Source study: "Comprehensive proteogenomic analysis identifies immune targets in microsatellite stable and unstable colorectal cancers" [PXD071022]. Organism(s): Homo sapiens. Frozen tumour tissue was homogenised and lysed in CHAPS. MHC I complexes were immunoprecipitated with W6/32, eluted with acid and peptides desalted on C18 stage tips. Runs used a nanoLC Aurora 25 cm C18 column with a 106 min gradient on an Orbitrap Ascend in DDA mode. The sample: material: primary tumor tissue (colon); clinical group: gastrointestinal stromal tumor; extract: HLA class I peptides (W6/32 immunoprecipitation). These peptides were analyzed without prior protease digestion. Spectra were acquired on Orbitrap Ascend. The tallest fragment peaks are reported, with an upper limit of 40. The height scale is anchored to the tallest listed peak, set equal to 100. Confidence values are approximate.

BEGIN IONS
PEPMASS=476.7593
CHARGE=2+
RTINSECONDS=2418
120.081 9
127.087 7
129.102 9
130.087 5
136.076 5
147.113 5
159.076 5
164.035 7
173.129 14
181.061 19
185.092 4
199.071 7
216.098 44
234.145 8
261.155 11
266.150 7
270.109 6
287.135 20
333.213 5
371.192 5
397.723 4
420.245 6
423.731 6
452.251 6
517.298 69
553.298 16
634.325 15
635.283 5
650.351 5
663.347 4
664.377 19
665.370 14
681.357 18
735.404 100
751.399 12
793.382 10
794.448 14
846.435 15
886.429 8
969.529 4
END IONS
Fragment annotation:
681.36: y6
553.30: y5
794.45: y7
120.08: Imm-F
129.10: y1-H2O
452.25: y4
130.09: y1-NH3
147.11: y1
159.08: b2
663.35: y6-H2O
397.72: y7^2+
Sequence: SAIQTGFTK (0.99)
Formula: C42H69N11O14; Precursor neutral mass: 951.504 Da
Likely also present: SQAFPSVSK, 2+, precursor 475.75. Ions: b2 216.10, y2 234.15, b3 287.14, y3 333.21, y4 420.25, y5 517.30, y7 735.40